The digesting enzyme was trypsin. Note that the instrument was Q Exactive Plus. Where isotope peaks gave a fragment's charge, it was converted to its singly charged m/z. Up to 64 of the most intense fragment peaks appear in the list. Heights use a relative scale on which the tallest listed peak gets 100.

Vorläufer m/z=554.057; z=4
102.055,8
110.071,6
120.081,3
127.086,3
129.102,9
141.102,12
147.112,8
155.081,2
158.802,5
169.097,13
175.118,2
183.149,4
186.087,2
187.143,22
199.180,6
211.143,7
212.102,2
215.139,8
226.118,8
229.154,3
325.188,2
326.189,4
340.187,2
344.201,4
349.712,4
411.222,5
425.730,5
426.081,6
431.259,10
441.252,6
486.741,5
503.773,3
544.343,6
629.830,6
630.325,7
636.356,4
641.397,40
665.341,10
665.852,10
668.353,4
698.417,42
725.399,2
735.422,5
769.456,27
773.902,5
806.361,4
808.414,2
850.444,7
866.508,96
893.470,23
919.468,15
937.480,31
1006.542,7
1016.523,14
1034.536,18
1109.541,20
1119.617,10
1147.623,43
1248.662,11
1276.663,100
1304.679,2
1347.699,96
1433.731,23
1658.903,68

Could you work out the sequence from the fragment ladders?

Given a precursor m/z of 554.057 and a charge of 4+, the neutral mass equals 2212.199 Da.

y series read C-terminus first; origin at water plus a proton (19.018):
y1 147.112: +128.094 = K
y? 431.259: +284.147 = a gap (could be F + H, or Q + R, in either order)
y? 544.343: +113.084 = L/I
y? 641.397: +97.054 = P
y? 698.417: +57.020 = G
y? 769.456: +71.039 = A
y? 866.508: +97.052 = P
Last y -> MH+ (whole peptide): 1346.70 = a gap of unknown composition

Beginning at a proton (1.007), read the b ions from the N-terminus:
b? 636.356: +635.349 = a gap of unknown composition
b? 735.422: +99.066 = V
b? 850.444: +115.022 = D
b? 937.480: +87.036 = S
b? 1034.536: +97.056 = P
b? 1147.623: +113.087 = L/I
b? 1276.663: +129.040 = E
b? 1347.699: +71.036 = A

That gives [gap 635.349]VDSPLEAPAGPL[gap 284.147]K; these steps do not settle the rest. Leu and Ile weigh the same, so both are written L.

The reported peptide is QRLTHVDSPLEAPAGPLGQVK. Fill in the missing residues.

Gap 635.349 -> QRLTH (635.350)
Gap 284.147 -> GQV (284.148)
Whole peptide: calculated 2212.196 Da, measured 2212.199.

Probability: 0.99
Ions assigned:
ion	m/z
y1 +K	147.11
y4 +GQV	431.26
y5 +L	544.34
y6 +P	641.40
y7 +G	698.42
y7(2+)	349.71
y8 +A	769.46
y9 +P	866.51
b5	636.36
b6 +V	735.42
b7 +D	850.44
b7(2+)	425.73
b8 +S	937.48
b9 +P	1034.54
b10 +L	1147.62
b11 +E	1276.66
b12 +A	1347.70
y1-H2O	129.10
y2-NH3	229.15
b8-H2O	919.47
b9-H2O	1016.52
b11-H2O(2+)	629.83
b11-NH3(2+)	630.33
b12-H2O(2+)	665.34
a9	1006.54
a10	1119.62
a11	1248.66
int. GP-CO	127.09
int. AP-CO	141.10
int. GP	155.08
int. AP	169.10
int. PL-CO	183.15
int. GQ	186.09
int. LT-CO	187.14
int. PL	211.14
int. LT	215.14
int. PAG	226.12
int. GPLG	325.19
int. PLE	340.19
int. PLEA	411.22
E immonium	102.06
H immonium	110.07